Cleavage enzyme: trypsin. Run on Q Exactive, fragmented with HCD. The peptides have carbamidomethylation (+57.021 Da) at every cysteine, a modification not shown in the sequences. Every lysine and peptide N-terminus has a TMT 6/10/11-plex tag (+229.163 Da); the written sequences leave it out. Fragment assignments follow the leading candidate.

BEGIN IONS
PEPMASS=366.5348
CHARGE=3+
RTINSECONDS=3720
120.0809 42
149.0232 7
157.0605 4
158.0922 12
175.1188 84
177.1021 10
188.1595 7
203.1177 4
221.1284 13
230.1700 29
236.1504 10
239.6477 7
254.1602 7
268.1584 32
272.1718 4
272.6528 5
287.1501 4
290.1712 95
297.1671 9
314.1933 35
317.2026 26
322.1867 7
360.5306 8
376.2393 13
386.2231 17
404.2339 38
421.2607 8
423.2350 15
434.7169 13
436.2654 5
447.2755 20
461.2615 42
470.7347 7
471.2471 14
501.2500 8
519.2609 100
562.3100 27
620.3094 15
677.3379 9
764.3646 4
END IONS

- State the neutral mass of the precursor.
  Evaluating 3 × (m/z − 1.00728) gives 1096.583 Da.

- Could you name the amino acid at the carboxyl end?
  R = arginine.

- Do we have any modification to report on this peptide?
  Negative.

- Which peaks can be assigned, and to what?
  175.1188 is y1 +R, 239.6477 is y3^2 +FR, 290.1712 is y4^2 +T, 317.2026 is b1 +S, 404.2339 is b2 +S, 519.2609 is b3 +D, 620.3094 is b4 +T, 158.0922 is y1-17, 314.1933 is y2-17, 461.2615 is y3-17, 562.3100 is y4-17, 677.3379 is y5-17, 764.3646 is y6-17, 386.2231 is b2-18, 501.2500 is b3-18, 376.2393 is a2, 360.5306 is parent-18^3, 120.0809 is imm. F, 230.1700 is tag ion

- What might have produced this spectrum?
  SSDTFRR [high, 95%]